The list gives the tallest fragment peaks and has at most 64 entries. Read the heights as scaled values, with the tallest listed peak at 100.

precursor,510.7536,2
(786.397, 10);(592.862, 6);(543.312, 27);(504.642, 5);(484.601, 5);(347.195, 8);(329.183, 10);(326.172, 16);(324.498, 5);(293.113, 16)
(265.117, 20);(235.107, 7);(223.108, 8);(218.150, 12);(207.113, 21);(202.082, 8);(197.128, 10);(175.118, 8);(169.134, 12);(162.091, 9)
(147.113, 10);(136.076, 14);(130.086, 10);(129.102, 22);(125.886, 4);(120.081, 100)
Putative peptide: FSNEPVEAK
Certainty: almost certain, 99%
Mods: none
Theoretical neutral mass: 1019.4924 Da
Precursor mass error: +0.3 ppm
Backbone bonds with an ion: 5 of 8
From protein: Conserved lysine-rich protein, putative (NFIA_103820, A1CW92)
Observed mass: 1019.493 Da
Termini: one end was not made by the enzyme
Residues the ladder does not order: F1-S2, N3-E4, P5-V6
Explained peaks: {"imm. F": 120.08, "y1-H2O+": 129.10, "y1-NH3+": 130.09, "y1+": 147.11, "PV-CO internal": 169.13, "PV internal": 197.13, "SN internal": 202.08, "a2+": 207.11, "y2+": 218.15, "b2+": 235.11, "EPV internal": 326.17, "y3-H2O+": 329.18, "y3+": 347.20, "y5+": 543.31, "y7+": 786.40}

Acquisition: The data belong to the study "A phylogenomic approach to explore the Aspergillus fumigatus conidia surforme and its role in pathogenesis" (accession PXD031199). Sample details: material: conidial surface peptides (trypsin shaving); medium: potato dextrose agar. The digestion used trypsin. MS used: Q Exactive HF.